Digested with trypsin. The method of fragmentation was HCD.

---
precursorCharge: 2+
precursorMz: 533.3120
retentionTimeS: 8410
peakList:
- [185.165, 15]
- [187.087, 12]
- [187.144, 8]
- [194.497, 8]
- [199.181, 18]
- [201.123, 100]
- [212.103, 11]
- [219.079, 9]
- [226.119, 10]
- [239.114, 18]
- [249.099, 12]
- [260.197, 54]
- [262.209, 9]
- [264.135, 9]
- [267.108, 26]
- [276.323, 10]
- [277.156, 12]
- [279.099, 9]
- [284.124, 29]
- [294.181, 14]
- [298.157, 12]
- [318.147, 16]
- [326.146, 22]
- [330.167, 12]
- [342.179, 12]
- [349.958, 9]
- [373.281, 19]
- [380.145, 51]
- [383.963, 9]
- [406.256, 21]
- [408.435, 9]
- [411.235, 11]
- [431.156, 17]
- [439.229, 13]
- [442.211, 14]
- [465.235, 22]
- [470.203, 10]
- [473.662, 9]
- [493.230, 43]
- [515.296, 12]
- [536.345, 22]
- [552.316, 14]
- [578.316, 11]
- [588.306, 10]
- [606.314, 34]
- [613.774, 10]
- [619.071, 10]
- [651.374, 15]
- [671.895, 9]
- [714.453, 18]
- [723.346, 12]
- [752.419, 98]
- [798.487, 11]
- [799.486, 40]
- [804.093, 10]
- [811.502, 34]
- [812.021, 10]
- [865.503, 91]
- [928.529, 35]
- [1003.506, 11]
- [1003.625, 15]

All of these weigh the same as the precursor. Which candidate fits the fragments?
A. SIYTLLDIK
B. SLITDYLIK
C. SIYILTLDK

Which one? B, SLITDYLIK.

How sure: very high
Ions assigned:
mz,ion
201.123,b_2+
752.419,y_6+
865.503,y_7+
260.197,y_2+
380.145,internal TDY
493.230,internal ITDY
536.345,y_4+
373.281,y_3+
651.374,y_5+
330.167,internal ITD